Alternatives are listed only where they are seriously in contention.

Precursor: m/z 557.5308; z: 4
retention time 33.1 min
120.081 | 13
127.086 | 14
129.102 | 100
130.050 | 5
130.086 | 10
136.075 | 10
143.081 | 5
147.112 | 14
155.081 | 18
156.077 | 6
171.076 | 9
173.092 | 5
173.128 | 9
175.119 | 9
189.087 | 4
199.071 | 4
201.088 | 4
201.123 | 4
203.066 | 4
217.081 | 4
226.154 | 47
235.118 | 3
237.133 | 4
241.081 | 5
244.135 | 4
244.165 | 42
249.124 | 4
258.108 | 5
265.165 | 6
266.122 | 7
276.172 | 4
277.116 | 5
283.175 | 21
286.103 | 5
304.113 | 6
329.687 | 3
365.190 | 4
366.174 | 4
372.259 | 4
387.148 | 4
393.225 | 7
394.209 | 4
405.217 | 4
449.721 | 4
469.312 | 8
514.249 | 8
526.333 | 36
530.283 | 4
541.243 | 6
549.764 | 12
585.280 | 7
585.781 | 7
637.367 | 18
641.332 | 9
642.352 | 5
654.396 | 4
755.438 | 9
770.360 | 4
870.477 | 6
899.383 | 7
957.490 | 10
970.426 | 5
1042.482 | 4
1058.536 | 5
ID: KFEVHQEEAATSDTQGPKPK
Estimated probability: 0.99
Modified residues: none
Molecular formula: C96H151N27O34
Error: +1.1 ppm
Share of listed intensity explained: 69%
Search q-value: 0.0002
Protein match: Transcription factor BYE1 (ALT_0570, A0AAN4PAY5)
Position in protein: 219-238
Residues the ladder does not order: K1-F2, V4-H5, Q6-E7
Annotation:
120.081 | 13 <imm. F>
127.086 | 14 <unknown>
129.102 | 100 <y1-H2O>
130.050 | 5 <unknown>
130.086 | 10 <y1-NH3>
136.075 | 10 <unknown>
143.081 | 5 <unknown>
147.112 | 14 <y1>
155.081 | 18 <unknown>
156.077 | 6 <unknown>
171.076 | 9 <unknown>
173.092 | 5 <unknown>
173.128 | 9 <unknown>
175.119 | 9 <unknown>
189.087 | 4 <unknown>
199.071 | 4 <unknown>
201.088 | 4 <unknown>
201.123 | 4 <unknown>
203.066 | 4 <unknown>
217.081 | 4 <unknown>
226.154 | 47 <y2-H2O>
235.118 | 3 <unknown>
237.133 | 4 <unknown>
241.081 | 5 <unknown>
244.135 | 4 <b4-NH3++>
244.165 | 42 <y2>
249.124 | 4 <unknown>
258.108 | 5 <unknown>
265.165 | 6 <unknown>
266.122 | 7 <unknown>
276.172 | 4 <b2>
277.116 | 5 <unknown>
283.175 | 21 <internal GPK>
286.103 | 5 <internal TSD-H2O>
304.113 | 6 <internal TSD>
329.687 | 3 <unknown>
365.190 | 4 <internal VHQ>
366.174 | 4 <internal EVH>
372.259 | 4 <y3>
387.148 | 4 <internal QEE>
393.225 | 7 <unknown>
394.209 | 4 <unknown>
405.217 | 4 <b3>
449.721 | 4 <b7++>
469.312 | 8 <y4>
514.249 | 8 <b8++>
526.333 | 36 <y5>
530.283 | 4 <unknown>
541.243 | 6 <b9-NH3++>
549.764 | 12 <b9++>
585.280 | 7 <b10++>
585.781 | 7 <b10++ 13C>
637.367 | 18 <y6-NH3>
641.332 | 9 <b5>
642.352 | 5 <unknown>
654.396 | 4 <y6>
755.438 | 9 <y7>
770.360 | 4 <unknown>
870.477 | 6 <y8>
899.383 | 7 <unknown>
957.490 | 10 <y9>
970.426 | 5 <unknown>
1042.482 | 4 <unknown>
1058.536 | 5 <y10>

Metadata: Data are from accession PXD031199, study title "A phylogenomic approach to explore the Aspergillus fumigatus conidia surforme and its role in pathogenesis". Experimental condition: material: conidial surface peptides (trypsin shaving); medium: potato dextrose agar. Protease: trypsin. Instrument of acquisition: Q Exactive HF.